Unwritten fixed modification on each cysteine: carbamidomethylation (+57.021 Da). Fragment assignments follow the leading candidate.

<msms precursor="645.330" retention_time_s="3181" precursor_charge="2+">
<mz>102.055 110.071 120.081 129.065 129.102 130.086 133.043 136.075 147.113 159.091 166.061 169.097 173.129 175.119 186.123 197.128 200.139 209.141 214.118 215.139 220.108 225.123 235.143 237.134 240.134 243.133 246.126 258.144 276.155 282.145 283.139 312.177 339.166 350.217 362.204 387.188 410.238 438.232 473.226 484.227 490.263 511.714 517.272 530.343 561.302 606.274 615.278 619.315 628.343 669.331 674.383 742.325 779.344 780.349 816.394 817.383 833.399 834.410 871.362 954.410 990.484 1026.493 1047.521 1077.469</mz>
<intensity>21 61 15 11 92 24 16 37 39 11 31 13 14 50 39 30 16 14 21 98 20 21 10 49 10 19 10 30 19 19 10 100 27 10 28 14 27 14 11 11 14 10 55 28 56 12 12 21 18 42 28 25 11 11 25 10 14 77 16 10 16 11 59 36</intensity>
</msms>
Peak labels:
ion	m/z
y1	147.11
y3	362.20
y4	490.26
y5	561.30
y6	674.38
y7	834.41
y9	990.48
y10	1047.52
b2	243.13
y1-H2O	129.10
y1-NH3	130.09
y2-NH3	258.14
y4-NH3	473.23
y7-H2O	816.39
y7-NH3	817.38
b2-H2O	225.12
b3-H2O	282.15
b4-H2O	339.17
b5-H2O	438.23
a1	102.06
a2	215.14
int(GGV)	214.12
Imm-C(cam)	133.04
Assignment: EIGGVCIAQSQK (almost certain)
PTMs: only the fixed ones
Monoisotopic mass: 1288.6445 Da
Explained intensity: 44%
Cleavages seen: 8 of 11

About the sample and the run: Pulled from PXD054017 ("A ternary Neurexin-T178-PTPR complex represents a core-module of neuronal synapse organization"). The study covers Mus musculus and Rattus norvegicus. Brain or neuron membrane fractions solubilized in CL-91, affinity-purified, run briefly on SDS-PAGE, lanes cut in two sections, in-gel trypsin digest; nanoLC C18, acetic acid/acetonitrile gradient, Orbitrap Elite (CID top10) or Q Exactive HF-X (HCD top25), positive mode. Conditions of this sample: material: brain membrane fraction; treatment: none (input membranes); method: Q Exactive HF-X, HCD top25. The enzyme used for digestion was trypsin. Peptides were fragmented with HCD.